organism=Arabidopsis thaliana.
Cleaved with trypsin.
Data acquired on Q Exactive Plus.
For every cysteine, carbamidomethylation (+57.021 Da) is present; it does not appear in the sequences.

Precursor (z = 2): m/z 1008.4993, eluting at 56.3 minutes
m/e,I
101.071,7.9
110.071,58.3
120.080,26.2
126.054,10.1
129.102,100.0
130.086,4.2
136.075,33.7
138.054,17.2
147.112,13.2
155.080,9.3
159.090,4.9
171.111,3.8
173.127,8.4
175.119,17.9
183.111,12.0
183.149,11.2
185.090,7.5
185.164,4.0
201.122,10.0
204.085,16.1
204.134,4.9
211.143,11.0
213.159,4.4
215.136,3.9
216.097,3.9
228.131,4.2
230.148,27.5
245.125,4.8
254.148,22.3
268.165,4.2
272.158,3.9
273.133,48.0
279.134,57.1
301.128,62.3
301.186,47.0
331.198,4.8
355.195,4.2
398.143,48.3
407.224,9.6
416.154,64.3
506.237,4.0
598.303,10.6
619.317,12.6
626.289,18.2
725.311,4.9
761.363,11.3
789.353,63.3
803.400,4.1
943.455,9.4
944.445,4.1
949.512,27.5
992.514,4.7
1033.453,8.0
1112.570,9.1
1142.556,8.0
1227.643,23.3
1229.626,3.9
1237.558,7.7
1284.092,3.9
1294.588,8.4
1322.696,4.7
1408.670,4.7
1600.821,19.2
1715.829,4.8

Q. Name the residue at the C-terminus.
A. Tyrosine, Y.

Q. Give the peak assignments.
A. y(2) +PY at 279.134 | y(3) +K at 407.224 | y(11) at 1227.643 | y(14) +PLY at 1600.821 | b(2) +HY at 301.128 | b(3) +D at 416.154 | b(5) +PL at 626.289 | b(6) +Y at 789.353 | b(10) at 1237.558 | b(11) +G at 1294.588 | y(10)-H2O at 1112.570 | b(3)-H2O at 398.143 | a(2) at 273.133 | a(6) at 761.363 | internal GL at 171.111 | internal PL-CO at 183.149 | internal PL at 211.143 | internal LT at 215.136 | internal TK at 230.148 | internal PF at 245.125 | internal GLT-H2O at 254.148 | internal GLT at 272.158 | internal TTK at 331.198 | internal PFGFG at 506.237 | internal PFGFGL at 619.317 | H immonium at 110.071 | F immonium at 120.080 | Y immonium at 136.075

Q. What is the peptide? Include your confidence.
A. HYDPLYPFGFGLTTKPY
Confidence: 99%

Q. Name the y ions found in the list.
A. y2, y3, y11 and y14.

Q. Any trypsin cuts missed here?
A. Zero.